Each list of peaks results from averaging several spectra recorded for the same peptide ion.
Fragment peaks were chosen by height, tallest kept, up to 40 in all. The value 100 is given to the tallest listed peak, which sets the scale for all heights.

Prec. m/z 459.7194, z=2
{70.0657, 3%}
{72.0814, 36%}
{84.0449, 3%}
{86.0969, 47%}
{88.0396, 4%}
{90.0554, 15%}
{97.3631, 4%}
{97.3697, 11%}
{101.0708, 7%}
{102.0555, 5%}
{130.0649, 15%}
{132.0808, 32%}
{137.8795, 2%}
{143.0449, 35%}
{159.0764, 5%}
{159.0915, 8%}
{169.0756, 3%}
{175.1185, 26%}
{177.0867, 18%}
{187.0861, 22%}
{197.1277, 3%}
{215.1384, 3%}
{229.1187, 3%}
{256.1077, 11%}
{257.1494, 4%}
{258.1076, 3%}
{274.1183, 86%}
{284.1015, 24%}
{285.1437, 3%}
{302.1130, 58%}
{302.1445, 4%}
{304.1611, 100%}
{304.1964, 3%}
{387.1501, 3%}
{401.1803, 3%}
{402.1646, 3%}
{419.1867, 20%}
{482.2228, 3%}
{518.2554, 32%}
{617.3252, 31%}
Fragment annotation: 175.1185 is y1 +R | 304.1611 is y2 +E | 419.1867 is y3 +N(deam) | 518.2554 is y4 +V | 617.3252 is y5 +V | 302.1130 is b2 +DW | 401.1803 is b3 +V | 402.1646 is y3-NH3 | 284.1015 is b2-H2O | 88.0396 is a1 | 274.1183 is a2 | 72.0814 is imm. V | 84.0449 is imm. E-H2O | 102.0555 is imm. E | 159.0915 is imm. W
Proposed peptide: DWVVN(deam)ER
Match confidence: almost certain
Theoretical neutral mass: 917.4243 Da
Taxon: Escherichia coli
Residues whose order the peaks leave open: D1-W2

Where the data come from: Biological source: Escherichia coli. Precursors were fragmented using HCD.